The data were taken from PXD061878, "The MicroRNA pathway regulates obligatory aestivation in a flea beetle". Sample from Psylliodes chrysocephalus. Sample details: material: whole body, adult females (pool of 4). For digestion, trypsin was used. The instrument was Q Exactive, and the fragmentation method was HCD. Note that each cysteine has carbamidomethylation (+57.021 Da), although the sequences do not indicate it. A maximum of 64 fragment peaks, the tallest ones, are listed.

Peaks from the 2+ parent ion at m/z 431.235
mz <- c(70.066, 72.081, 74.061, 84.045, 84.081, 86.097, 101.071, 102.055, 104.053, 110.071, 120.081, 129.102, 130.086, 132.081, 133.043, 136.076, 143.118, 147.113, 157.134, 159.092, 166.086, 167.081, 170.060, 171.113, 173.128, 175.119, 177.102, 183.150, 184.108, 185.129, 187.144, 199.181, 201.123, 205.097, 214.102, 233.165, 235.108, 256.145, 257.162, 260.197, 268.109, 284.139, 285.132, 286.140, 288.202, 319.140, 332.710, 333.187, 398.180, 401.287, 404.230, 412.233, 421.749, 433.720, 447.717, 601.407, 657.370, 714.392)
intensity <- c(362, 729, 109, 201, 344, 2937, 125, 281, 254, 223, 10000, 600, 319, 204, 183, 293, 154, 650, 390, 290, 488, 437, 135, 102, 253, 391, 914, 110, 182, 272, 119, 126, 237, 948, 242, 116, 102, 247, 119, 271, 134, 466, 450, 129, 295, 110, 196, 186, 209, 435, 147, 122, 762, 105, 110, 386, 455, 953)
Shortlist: {"FGGGLPWK": 0.98}
Modifications: none
Chemical formula: C43H60N10O9
Monoisotopic mass: 860.4545 Da
Explained intensity: 67%
Bonds covered: 5 of 7
From protein: Gamma-glutamyl transpeptidase (PSYICH_LOCUS13003, A0A9P0D717)
Protein positions: 153-160
Organism: Psylliodes chrysocephalus
Order not fixed by the main ion series: L5-P6
Marked peaks: 70.066 is imm. P, 84.081 is imm. K-NH3, 86.097 is imm. L/I, 120.081 is imm. F, 129.102 is y1-H2O, 130.086 is y1-NH3, 143.118 is internal GL-CO, 147.113 is y1, 159.092 is imm. W, 171.113 is internal GL, 177.102 is a2, 205.097 is b2, 256.145 is internal PW-CO, 284.139 is internal PW, 319.140 is b4, 333.187 is y2, 412.233 is y3-H2O, 657.370 is y6, 714.392 is y7